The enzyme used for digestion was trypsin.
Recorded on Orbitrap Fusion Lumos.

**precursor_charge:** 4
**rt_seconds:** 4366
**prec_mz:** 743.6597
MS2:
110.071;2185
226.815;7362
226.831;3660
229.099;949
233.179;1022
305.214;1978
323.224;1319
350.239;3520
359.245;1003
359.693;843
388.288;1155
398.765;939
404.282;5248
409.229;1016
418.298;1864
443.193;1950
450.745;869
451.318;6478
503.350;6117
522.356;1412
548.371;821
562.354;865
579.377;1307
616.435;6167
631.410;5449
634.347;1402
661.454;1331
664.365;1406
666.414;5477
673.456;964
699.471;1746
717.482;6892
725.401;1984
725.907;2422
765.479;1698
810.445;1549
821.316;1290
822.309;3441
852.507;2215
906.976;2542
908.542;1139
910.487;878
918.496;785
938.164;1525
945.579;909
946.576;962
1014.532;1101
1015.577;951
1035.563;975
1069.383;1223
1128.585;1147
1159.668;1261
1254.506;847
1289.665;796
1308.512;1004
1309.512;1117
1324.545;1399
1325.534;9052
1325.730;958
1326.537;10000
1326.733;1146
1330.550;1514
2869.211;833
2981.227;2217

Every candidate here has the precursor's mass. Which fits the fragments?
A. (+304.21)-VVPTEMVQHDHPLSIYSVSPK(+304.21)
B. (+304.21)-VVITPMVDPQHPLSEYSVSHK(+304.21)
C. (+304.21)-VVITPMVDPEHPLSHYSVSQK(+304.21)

The answer is C. Matched b and y fragment ions: 5 for A, 9 for B and 16 for C.

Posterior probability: 99%
Fragment matches:
b4: 717.482
y1: 451.318
b3: 616.435
b2: 503.350
y3: 666.414
b1: 404.282
y13++: 906.976
y10++ 13C: 725.907
y5: 852.507
imm(H): 110.071
y10++: 725.401
intact tag: 305.214
PMVD internal: 443.193
b4-H2O: 699.471
y4: 765.479
b12++: 810.445
y2: 579.377
b8: 1159.668
b6 13C: 946.576
y6: 1015.577
b6: 945.579
b14++: 910.487
y2-NH3: 562.354